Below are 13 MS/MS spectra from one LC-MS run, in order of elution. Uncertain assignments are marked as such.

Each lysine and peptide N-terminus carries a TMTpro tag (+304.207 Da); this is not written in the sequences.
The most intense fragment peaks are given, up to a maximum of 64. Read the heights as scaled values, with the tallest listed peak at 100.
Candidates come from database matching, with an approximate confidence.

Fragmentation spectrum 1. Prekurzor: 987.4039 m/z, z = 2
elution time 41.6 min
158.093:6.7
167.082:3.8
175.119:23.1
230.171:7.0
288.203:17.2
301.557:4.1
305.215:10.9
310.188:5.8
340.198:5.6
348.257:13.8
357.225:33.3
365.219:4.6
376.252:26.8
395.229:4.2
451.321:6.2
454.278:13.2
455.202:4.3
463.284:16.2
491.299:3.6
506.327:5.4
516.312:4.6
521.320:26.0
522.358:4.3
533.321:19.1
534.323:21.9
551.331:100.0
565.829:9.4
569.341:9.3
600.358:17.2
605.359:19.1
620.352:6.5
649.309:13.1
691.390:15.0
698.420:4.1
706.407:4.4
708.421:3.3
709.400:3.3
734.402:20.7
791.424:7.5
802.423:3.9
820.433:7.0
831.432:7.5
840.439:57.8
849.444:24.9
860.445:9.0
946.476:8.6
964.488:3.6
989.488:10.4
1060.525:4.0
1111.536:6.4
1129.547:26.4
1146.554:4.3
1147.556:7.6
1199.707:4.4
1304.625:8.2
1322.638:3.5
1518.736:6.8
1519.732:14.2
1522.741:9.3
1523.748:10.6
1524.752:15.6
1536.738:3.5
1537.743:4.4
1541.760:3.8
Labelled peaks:
175.119 y1
288.203 y2
455.202 y3
649.309 y5
376.252 b1
463.284 b2
534.323 b3
605.359 b4
734.402 b5
791.424 b6
158.093 y1-NH3
357.225 y3-H3PO4
454.278 y4-H3PO4
551.331 y5-H3PO4
516.312 b3-H2O
860.445 b7-H3PO4
989.488 b8-H3PO4
1060.525 b9-H3PO4
348.257 a1
506.327 a3
706.407 a5
305.215 intact tag
Putative IDs:
1. ASAAEGS[+79.9663]EAS[+79.9663]PPS[+79.9663]LR 98%
Chemical formula: C66[13C]7H124N19[15N]2O36P3; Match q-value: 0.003; From protein: Kelch repeat and BTB domain-containing protein 11 (Kbtbd11, Q8BNW9); Order taken from the database: S7-S10

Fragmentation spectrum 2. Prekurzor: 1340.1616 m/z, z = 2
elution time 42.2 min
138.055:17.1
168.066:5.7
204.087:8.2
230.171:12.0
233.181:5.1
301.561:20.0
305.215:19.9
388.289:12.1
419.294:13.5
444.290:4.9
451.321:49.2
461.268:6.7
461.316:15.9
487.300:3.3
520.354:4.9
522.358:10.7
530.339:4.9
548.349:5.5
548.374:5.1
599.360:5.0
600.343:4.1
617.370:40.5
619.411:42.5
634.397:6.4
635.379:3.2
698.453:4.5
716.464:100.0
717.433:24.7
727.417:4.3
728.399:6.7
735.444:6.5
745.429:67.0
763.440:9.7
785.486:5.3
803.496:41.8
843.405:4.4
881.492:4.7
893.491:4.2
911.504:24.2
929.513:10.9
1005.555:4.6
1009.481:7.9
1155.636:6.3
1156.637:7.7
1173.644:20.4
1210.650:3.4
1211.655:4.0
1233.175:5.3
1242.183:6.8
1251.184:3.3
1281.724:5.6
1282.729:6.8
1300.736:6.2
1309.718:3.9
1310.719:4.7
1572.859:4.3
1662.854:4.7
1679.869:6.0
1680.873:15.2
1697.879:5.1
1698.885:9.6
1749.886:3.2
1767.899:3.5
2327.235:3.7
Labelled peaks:
451.321 y1
522.358 y2
619.411 y3
716.464 y4
803.496 y5
1005.555 y7
1173.644 y9
461.316 b1
548.349 b2
635.379 b3
763.440 b4
698.453 y4-H2O
785.486 y5-H2O
1155.636 y9-H2O
530.339 b2-H2O
617.370 b3-H2O
745.429 b4-H2O
929.513 b6-H3PO4
1009.481 b6-H2O
520.354 a2
735.444 a4
305.215 intact tag
1156.637 y9-H2O 13C
Putative IDs:
1. RSSQPS[+79.9663]PTT[+79.9663]VPASDSPPAK at M+1 55%
2. RSSQPS[+79.9663]PT[+79.9663]TVPASDSPPAK at M+1 30%
3. RSS[+79.9663]QPSPTT[+79.9663]VPASDSPPAK at M+1 5%
From protein: MAP7 domain-containing protein 1 (Map7d1, A2AJI0)

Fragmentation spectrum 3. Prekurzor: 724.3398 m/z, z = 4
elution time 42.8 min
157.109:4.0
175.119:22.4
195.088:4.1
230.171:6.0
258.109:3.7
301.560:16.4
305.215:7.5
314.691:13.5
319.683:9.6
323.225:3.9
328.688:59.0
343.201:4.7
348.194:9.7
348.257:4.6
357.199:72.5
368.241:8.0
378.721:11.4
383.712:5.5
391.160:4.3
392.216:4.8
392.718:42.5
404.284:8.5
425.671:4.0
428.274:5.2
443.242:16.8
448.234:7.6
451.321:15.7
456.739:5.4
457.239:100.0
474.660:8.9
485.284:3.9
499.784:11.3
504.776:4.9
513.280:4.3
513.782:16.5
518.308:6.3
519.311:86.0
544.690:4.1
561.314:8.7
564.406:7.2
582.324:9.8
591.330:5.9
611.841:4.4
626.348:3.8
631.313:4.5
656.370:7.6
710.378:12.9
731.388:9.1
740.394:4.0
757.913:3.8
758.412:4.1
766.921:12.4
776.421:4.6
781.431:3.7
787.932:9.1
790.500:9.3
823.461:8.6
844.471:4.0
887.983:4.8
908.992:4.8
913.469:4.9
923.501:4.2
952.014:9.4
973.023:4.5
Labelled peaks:
175.119 y1
428.274 y3
404.284 b1
519.311 b2
656.370 b3
328.688 b3++
357.199 b4++
392.718 b5++
913.469 b6
457.239 b6++
513.782 b7++
157.109 y1-H2O
591.330 y11-H3PO4++
631.313 y11-H2O++
319.683 b3-H2O++
348.194 b4-H2O++
383.712 b5-H2O++
448.234 b6-H2O++
504.776 b7-H2O++
561.314 b8-H2O++
611.841 b9-H3PO4++
195.088 HG internal
258.109 GAE internal
305.215 intact tag
Putative IDs:
1. VDHGAEIIT[+79.9663]QS[+79.9663]PSRSSVAS[+79.9663]PRR 20%
2. VDHGAEIITQS[+79.9663]PS[+79.9663]RSSVAS[+79.9663]PRR 10%
3. VDHGAEIITQS[+79.9663]PSRS[+79.9663]SVAS[+79.9663]PRR 10%
4. VDHGAEIIT[+79.9663]QSPS[+79.9663]RSSVAS[+79.9663]PRR 10%

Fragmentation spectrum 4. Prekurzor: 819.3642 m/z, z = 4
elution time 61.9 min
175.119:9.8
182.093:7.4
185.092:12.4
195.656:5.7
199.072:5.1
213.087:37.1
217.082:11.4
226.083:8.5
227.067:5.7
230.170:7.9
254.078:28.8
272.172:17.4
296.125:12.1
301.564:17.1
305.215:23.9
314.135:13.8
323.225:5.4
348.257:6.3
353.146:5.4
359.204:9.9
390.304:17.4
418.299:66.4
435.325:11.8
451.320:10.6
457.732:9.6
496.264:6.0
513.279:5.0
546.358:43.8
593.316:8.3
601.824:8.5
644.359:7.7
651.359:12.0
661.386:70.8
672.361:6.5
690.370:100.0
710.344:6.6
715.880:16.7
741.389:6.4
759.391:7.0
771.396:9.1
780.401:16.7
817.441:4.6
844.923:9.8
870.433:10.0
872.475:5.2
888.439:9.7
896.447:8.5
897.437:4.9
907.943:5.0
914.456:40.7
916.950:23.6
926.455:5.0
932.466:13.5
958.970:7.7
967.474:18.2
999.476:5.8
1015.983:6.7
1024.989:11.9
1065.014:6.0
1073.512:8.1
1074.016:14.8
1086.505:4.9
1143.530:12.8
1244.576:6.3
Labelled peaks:
175.119 y1
272.172 y2
359.204 y3
496.264 y4
593.316 y5
690.370 y6
418.299 b1
546.358 b2
661.386 b3
672.361 y6-H2O
759.391 y7-H3PO4
872.475 y8-H3PO4
601.824 y11-H3PO4++
651.359 y12-H3PO4++
715.880 y13-H3PO4++
780.401 y14-H3PO4++
844.923 y15-H3PO4++
888.439 y16-H3PO4++
916.950 y17-H3PO4++
967.474 y18-H3PO4++
1024.989 y19-H3PO4++
1073.512 y20-H3PO4++
644.359 b3-NH3
817.441 b5-H3PO4
932.466 b6-H3PO4
390.304 a1
185.092 SP internal
199.072 DT-H2O internal
213.087 DP internal
217.082 DT internal
296.125 PDT-H2O internal
314.135 PDT internal
305.215 intact tag
1074.016 y20-H3PO4++ 13C
Putative IDs:
1. LQDSS[+79.9663]DPDTGSEEEVSSRLS[+79.9663]PPHSPR at M+1 55%
2. LQDS[+79.9663]SDPDTGSEEEVSSRLS[+79.9663]PPHSPR at M+1 45%
From protein: Rho guanine nucleotide exchange factor 2 (Arhgef2, Q60875)

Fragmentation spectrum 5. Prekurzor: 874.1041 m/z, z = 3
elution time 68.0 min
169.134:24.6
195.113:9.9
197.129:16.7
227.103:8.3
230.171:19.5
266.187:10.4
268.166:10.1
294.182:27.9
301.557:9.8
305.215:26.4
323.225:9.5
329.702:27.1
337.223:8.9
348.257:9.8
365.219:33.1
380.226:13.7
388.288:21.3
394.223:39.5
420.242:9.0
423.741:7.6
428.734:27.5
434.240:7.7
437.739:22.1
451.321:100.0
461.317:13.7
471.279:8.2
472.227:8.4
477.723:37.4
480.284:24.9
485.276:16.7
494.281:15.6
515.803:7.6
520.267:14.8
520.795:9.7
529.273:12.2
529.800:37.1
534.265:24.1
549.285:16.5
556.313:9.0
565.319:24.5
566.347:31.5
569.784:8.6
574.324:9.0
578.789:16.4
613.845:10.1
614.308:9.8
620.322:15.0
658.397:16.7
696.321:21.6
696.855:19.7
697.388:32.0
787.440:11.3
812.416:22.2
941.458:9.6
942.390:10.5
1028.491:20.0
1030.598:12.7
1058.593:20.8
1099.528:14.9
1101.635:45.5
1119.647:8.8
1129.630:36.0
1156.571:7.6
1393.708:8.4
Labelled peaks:
451.321 y1
566.347 y2
697.388 y3
812.416 y4
941.458 y5
1028.491 y6
1099.528 y7
696.855 y10++
461.317 b1
1156.571 b7
578.789 b7++
614.308 b8++
658.397 b3-H3PO4
329.702 b3-H3PO4++
787.440 b4-H3PO4
394.223 b4-H3PO4++
437.739 b5-H3PO4++
477.723 b5-H2O++
494.281 b6-H3PO4++
534.265 b6-H2O++
1058.593 b7-H3PO4
529.800 b7-H3PO4++
569.784 b7-H2O++
1129.630 b8-H3PO4
565.319 b8-H3PO4++
613.845 b9-H3PO4++
169.134 PV-CO internal
195.113 PP internal
197.129 PV internal
268.166 PVA internal
294.182 PPV internal
365.219 APPV internal
305.215 intact tag
Putative IDs:
1. RQS[+79.9663]ESIAAPPVASEDMDK at M+1 99%
Chemical formula: C95[13C]14H182N25[15N]4O40PS; From protein: DmX-like protein 2 (Dmxl2, Q8BPN8); Order taken from the database: Q2-A7, P9-V11

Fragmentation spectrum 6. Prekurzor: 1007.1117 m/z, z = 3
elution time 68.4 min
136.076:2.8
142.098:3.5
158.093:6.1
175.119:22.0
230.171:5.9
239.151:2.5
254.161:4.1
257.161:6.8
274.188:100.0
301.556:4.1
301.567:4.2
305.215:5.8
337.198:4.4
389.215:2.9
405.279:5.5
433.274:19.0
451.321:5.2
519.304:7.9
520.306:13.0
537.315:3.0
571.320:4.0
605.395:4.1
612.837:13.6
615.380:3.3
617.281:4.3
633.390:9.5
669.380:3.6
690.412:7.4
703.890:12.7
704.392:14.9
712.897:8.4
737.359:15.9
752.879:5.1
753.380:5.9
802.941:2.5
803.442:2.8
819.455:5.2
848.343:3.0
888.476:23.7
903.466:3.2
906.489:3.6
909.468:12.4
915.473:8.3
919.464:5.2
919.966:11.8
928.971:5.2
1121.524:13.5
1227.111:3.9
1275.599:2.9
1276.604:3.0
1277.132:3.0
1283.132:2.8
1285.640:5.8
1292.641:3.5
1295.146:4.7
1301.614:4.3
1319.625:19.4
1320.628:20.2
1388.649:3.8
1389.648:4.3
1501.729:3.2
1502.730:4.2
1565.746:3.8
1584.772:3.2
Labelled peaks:
175.119 y1
274.188 y2
389.215 y3
737.359 y6
1121.524 y10
1319.625 y12
433.274 b1
520.306 b2
633.390 b3
690.412 b4
819.455 b5
158.093 y1-NH3
257.161 y2-NH3
1301.614 y12-H2O
1388.649 y13-H3PO4
1501.729 y14-H3PO4
615.380 b3-H2O
888.476 b6-H3PO4
571.320 b8-H3PO4++
405.279 a1
605.395 a3
254.161 PR internal
136.076 Imm-Y
305.215 intact tag
1320.628 y12 13C
1389.648 y13-H3PO4 13C
1502.730 y14-H3PO4 13C
Putative IDs:
1. QSLGES[+79.9663]PRT[+79.9663]LS[+79.9663]PTPSAEGYQDVR 80%

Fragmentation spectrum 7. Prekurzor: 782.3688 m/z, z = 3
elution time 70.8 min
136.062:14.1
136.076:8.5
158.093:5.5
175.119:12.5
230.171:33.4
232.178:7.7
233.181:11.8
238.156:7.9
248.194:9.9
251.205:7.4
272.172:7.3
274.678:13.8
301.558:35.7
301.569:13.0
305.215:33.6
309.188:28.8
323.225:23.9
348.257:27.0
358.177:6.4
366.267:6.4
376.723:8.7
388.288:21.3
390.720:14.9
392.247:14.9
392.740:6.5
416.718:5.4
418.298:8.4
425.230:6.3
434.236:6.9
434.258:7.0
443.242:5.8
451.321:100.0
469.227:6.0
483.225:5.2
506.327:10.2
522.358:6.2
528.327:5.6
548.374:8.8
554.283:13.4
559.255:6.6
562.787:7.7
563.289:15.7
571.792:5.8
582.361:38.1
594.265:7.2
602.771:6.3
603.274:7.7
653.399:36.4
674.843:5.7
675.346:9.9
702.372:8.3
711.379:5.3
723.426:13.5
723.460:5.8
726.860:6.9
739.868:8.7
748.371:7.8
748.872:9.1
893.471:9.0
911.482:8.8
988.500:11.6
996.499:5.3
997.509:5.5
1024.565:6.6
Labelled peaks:
451.321 y1
582.361 y2
653.399 y3
911.482 y5
1024.565 y6
392.247 b1
274.678 b2++
358.177 b3++
483.225 b5++
893.471 y5-H2O
309.188 b3-H3PO4++
390.720 b4-H3PO4++
434.236 b5-H3PO4++
136.076 Imm-Y
305.215 intact tag
Putative IDs:
1. SRS[+79.9663]YSS[+79.9663]TSIEEAMK at M+1 40%
2. SRS[+79.9663]YSSTS[+79.9663]IEEAMK at M+1 35%
3. SRS[+79.9663]YSST[+79.9663]SIEEAMK at M+1 20%
From protein: RalBP1-associated Eps domain-containing protein 2 (Reps2, Q80XA6)

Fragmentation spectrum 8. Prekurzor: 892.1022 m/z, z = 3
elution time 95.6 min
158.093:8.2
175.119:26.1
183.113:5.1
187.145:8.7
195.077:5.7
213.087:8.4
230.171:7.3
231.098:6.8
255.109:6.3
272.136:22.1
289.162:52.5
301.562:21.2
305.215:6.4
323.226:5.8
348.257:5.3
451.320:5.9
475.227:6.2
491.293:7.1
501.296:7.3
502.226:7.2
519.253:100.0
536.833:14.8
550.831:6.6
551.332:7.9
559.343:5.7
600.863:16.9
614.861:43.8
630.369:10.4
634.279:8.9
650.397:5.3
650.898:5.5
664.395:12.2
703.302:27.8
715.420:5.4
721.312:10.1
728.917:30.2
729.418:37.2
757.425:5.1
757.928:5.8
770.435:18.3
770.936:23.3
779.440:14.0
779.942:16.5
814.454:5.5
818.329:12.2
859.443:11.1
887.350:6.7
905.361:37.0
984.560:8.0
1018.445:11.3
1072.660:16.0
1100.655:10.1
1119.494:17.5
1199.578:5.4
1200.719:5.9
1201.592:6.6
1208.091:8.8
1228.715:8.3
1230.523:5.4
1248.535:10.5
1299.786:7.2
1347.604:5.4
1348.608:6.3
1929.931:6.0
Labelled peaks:
175.119 y1
289.162 y2
519.253 y4
634.279 y5
491.293 b1
501.296 b6++
1100.655 b7
550.831 b7++
1228.715 b8
614.861 b8++
664.395 b9++
728.917 b10++
779.440 b11++
158.093 y1-NH3
272.136 y2-NH3
502.226 y4-NH3
703.302 y6-H3PO4
818.329 y7-H3PO4
905.361 y8-H3PO4
1018.445 y9-H3PO4
1119.494 y10-H3PO4
1248.535 y11-H3PO4
1347.604 y12-H3PO4
630.369 b2-NH3
814.454 b4-NH3
984.560 b6-NH3
770.435 b11-H2O++
1072.660 a7
1200.719 a8
213.087 ET-H2O internal
231.098 ET internal
305.215 intact tag
551.332 b7++ 13C
729.418 b10++ 13C
770.936 b11-H2O++ 13C
779.942 b11++ 13C
1348.608 y12-H3PO4 13C
Putative IDs:
1. WRPSIGVQVETISDS[+79.9663]DTENR at M+1 85%
2. WRPSIGVQVETIS[+79.9663]DSDTENR at M+1 15%
Chemical formula: C104[13C]7H179N30[15N]2O42P; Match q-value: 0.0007; From protein: Disks large-associated protein 3 (Dlgap3, Q6PFD5); Order taken from the database: R2-G6, I12-S15, T17-E18

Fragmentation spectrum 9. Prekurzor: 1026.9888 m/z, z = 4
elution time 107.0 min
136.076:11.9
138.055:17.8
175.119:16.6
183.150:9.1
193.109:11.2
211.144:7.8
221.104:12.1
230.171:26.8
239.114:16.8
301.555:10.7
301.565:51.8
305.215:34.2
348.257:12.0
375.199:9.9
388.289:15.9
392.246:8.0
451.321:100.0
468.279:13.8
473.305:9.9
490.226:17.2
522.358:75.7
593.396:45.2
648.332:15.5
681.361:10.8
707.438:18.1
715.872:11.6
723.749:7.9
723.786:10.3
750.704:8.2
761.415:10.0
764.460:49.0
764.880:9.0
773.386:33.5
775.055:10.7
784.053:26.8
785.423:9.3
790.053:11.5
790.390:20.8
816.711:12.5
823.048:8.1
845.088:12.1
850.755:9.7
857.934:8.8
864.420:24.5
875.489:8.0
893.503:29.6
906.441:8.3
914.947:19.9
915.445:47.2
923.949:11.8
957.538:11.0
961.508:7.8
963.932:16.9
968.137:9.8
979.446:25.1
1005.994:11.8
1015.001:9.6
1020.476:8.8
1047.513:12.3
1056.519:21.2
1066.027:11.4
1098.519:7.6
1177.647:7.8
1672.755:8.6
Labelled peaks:
451.321 y1
522.358 y2
593.396 y3
707.438 y4
764.460 y5
893.503 y6
1177.647 y9
468.279 b1
375.199 b4++
864.420 b5
979.446 b6
490.226 b6++
681.361 b9++
875.489 y6-H2O
715.872 b10-H3PO4++
773.386 b11-H3PO4++
963.932 b14-H3PO4++
1020.476 b15-H3PO4++
221.104 TH-H2O internal
239.114 TH internal
136.076 Imm-Y
305.215 intact tag
Putative IDs:
1. YSGHDDLIRS[+79.9663]DVS[+79.9663]DISTHTVTYGNIEGNAAK at M+1 75%
2. YSGHDDLIRS[+79.9663]DVSDIS[+79.9663]THTVTYGNIEGNAAK at M+1 10%
From protein: Glutamate receptor ionotropic, NMDA 2B (Grin2b, Q01097)

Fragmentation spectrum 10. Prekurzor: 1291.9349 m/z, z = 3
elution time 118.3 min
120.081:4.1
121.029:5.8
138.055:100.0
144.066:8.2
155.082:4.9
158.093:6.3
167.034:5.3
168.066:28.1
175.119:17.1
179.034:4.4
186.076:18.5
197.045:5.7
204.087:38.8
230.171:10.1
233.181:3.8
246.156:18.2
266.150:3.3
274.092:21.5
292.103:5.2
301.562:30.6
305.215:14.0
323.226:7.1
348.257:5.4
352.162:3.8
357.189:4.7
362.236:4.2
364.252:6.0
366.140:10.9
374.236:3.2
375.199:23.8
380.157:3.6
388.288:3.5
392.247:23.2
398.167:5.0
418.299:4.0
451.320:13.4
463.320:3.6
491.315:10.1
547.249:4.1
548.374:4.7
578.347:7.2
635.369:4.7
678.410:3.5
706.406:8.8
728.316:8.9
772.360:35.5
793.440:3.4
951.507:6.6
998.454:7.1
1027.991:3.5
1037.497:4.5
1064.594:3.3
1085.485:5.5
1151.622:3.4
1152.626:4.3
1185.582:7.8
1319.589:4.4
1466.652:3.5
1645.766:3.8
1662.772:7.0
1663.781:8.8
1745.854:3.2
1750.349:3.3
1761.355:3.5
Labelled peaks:
175.119 y1
246.156 y2
375.199 y3
547.249 y5
772.360 y8
998.454 y10
1085.485 y11
1319.589 y13
1466.652 y14
1662.772 y16
392.247 b1
491.315 b2
578.347 b3
635.369 b4
706.406 b5
793.440 b6
951.507 b8
1064.594 b9
1151.622 b10
158.093 y1-NH3
357.189 y3-H2O
364.252 a1
463.320 a2
678.410 a5
398.167 PGAGD internal
120.081 Imm-F
305.215 intact tag
1152.626 b10 13C
1663.781 y16 13C
Putative IDs:
1. SVSGASTGLSSS[+79.9663]PLSSPRS[+79.9663]PVFSFSPEPGAGDEAR at M+2 25%
2. SVSGASTGLSSSPLSS[+79.9663]PRS[+79.9663]PVFSFSPEPGAGDEAR at M+2 20%
3. SVSGASTGLSSS[+79.9663]PLSS[+79.9663]PRSPVFSFSPEPGAGDEAR at M+2 15%
4. SVSGASTGLSS[+79.9663]SPLSSPRS[+79.9663]PVFSFSPEPGAGDEAR at M+2 10%

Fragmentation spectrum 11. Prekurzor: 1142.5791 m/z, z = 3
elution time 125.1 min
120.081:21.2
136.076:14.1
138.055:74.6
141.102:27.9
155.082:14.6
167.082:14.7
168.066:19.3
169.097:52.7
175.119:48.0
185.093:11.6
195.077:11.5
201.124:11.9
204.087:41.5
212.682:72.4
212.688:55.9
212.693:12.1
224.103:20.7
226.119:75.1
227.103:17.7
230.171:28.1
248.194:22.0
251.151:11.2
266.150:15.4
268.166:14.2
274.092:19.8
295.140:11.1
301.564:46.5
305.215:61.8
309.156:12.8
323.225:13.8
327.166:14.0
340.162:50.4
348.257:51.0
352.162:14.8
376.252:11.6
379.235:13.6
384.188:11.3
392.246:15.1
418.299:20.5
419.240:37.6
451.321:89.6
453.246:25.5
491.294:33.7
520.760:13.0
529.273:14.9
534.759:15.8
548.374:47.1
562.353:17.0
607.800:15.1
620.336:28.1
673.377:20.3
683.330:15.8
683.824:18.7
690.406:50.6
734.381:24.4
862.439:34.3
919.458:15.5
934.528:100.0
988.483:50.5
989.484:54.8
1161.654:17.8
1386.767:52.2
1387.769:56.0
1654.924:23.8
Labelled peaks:
175.119 y1
690.406 y6
419.240 y7++
934.528 y8
1161.654 y10
1386.767 y12
491.294 b1
620.336 b2
734.381 b3
862.439 b4
919.458 b5
673.377 y6-NH3
988.483 b6-H3PO4
266.150 PPA internal
268.166 PAV internal
309.156 PQT-H2O internal
327.166 PQT internal
340.162 PQN internal
379.235 PPAL internal
453.246 PQNL internal
120.081 Imm-F
305.215 intact tag
989.484 b6-H3PO4 13C
1387.769 y12 13C
Putative IDs:
1. WENQGS[+79.9663]PQTSLSAPAVPQNLPFPPALHR at M+2 80%

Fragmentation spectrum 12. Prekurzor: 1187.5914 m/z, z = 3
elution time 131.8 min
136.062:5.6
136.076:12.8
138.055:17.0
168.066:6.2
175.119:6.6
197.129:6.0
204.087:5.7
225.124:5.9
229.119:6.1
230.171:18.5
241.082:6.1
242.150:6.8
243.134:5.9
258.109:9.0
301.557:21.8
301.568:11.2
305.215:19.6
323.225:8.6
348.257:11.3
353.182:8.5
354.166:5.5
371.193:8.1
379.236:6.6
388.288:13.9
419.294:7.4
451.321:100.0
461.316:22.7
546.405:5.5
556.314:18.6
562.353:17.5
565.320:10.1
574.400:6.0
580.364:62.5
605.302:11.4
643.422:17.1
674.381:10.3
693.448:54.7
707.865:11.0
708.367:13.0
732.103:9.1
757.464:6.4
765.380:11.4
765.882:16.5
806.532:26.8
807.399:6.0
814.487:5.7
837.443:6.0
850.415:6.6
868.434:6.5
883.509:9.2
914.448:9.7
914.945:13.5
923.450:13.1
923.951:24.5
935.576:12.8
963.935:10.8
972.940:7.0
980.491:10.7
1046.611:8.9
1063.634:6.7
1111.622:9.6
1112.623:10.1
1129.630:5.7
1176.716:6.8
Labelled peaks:
451.321 y1
580.364 y2
693.448 y3
806.532 y4
935.576 y5
1063.634 y6
1176.716 y7
461.316 b1
574.400 b2
562.353 y2-H2O
1046.611 y6-NH3
643.422 b3-H3PO4
757.464 b4-H3PO4
379.236 b4-H3PO4++
814.487 b5-H3PO4
1129.630 b8-H3PO4
565.320 b8-H3PO4++
605.302 b8-H2O++
546.405 a2
225.124 EL-H2O internal
229.119 ID internal
242.150 QI internal
243.134 EL internal
258.109 QE internal
353.182 ELQ-H2O internal
371.193 ELQ internal
305.215 intact tag
Putative IDs:
1. RLS[+79.9663]NGSIDS[+79.9663]TDDTSQIVELQELLEK at M+2 30%
2. RLS[+79.9663]NGSIDST[+79.9663]DDTSQIVELQELLEK at M+2 25%
3. RLS[+79.9663]NGSIDSTDDTS[+79.9663]QIVELQELLEK at M+2 20%
4. RLS[+79.9663]NGSIDSTDDT[+79.9663]SQIVELQELLEK at M+2 15%
From protein: Liprin-alpha-2 (Ppfia2, Q8BSS9)

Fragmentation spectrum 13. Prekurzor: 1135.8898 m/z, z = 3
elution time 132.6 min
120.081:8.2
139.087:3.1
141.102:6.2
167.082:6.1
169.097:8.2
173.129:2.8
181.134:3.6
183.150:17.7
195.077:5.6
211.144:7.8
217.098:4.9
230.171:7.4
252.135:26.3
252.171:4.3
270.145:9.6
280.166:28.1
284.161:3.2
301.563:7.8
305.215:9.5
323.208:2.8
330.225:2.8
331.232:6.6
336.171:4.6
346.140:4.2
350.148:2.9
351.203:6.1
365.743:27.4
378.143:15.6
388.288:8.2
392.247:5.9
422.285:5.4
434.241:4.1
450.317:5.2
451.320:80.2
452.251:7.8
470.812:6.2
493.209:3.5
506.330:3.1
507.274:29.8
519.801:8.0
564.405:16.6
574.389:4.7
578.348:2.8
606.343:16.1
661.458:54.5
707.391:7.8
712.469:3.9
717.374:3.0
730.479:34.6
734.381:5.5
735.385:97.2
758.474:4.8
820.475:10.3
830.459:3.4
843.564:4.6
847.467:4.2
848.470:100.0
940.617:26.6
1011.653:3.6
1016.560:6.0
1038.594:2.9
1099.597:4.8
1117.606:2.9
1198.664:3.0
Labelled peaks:
451.320 y1
564.405 y2
661.458 y3
331.232 y3++
1038.594 y6
519.801 y6++
392.247 b1
507.274 b2
606.343 b3
735.385 b4
848.470 b5
1016.560 b7
1117.606 b8
730.479 y4-H3PO4
365.743 y4-H3PO4++
843.564 y5-H3PO4
422.285 y5-H3PO4++
940.617 y6-H3PO4
470.812 y6-H3PO4++
1011.653 y7-H3PO4
506.330 y7-H3PO4++
717.374 b4-H2O
830.459 b5-H2O
1099.597 b8-H2O
1198.664 b9-H2O
578.348 a3
707.391 a4
820.475 a5
141.102 PA-CO internal
169.097 PA internal
183.150 IP-CO internal
211.144 IP internal
252.135 PAT-H2O internal
270.145 PAT internal
378.143 PLS[+79.9663] internal
120.081 Imm-F
305.215 intact tag
Putative IDs:
1. SDVEIPATVTAFSFEDDS[+79.9663]APLS[+79.9663]PLK at M+1 40%
2. SDVEIPATVT[+79.9663]AFSFEDDSAPLS[+79.9663]PLK at M+1 30%
3. SDVEIPATVTAFS[+79.9663]FEDDSAPLS[+79.9663]PLK at M+1 25%
From protein: Gamma-adducin (Add3, Q9QYB5)

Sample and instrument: Organism(s): Mus musculus. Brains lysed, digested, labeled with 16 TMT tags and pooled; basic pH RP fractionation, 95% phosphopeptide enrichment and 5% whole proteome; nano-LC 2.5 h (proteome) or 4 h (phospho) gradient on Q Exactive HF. Sample conditions: material: brain. The proteins underwent trypsin digestion. The instrument was Q Exactive HF, and the fragmentation method was HCD.